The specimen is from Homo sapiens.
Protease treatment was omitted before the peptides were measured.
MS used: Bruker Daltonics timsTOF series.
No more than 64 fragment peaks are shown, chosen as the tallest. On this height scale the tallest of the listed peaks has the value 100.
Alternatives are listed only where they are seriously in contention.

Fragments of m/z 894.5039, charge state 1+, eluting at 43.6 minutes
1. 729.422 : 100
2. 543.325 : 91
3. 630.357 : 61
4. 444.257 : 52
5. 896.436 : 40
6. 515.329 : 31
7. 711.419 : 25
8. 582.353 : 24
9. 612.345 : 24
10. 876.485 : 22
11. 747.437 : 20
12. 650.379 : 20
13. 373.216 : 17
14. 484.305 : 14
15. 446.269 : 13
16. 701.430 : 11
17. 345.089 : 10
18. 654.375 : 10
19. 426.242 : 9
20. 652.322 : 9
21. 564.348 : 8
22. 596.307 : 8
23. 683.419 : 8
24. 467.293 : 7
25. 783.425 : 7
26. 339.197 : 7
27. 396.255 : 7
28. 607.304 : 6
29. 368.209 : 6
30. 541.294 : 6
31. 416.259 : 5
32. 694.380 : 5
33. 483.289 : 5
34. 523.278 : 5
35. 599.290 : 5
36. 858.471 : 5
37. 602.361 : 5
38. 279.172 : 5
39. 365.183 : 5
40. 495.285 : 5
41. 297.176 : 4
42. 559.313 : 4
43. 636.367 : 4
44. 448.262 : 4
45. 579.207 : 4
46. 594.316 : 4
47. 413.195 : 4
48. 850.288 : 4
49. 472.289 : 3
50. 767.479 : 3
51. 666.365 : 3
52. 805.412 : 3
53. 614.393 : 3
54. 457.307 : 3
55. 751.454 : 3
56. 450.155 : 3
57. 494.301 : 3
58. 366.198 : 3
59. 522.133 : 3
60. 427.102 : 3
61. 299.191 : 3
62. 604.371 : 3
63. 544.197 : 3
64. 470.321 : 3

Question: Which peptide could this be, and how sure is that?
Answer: FPKAVSVF
Confidence in the match: 99%
Lower-ranked matches: -

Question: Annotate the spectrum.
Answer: y6 650.38; y7 +P 747.44; b3 +FPK 373.22; b4 +A 444.26; b5 +V 543.33; b6 +S 630.36; b7 +V 729.42; b4-H2O 426.24; b6-H2O 612.35; b7-H2O 711.42; a4 416.26; a5 515.33; a6 602.36; a7 701.43; parent-H2O 876.49; int(PKAV) 396.26; int(PKAVS) 483.29; int(PKAVSV) 582.35

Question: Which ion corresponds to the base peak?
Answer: The signal at m/z 729.422 corresponds to b7, namely the first 7 residues (FPKAVSV), charge 1+.

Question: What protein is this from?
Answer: Monocarboxylate transporter 3 (SLC16A8, O95907), residues 35 to 42 (not unique: other genes encoding it, 1).

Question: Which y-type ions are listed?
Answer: y6 and y7.

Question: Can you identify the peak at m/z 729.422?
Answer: The identity of the m/z 729.422 peak is b7: the first 7 residues (FPKAVSV), charge 1+.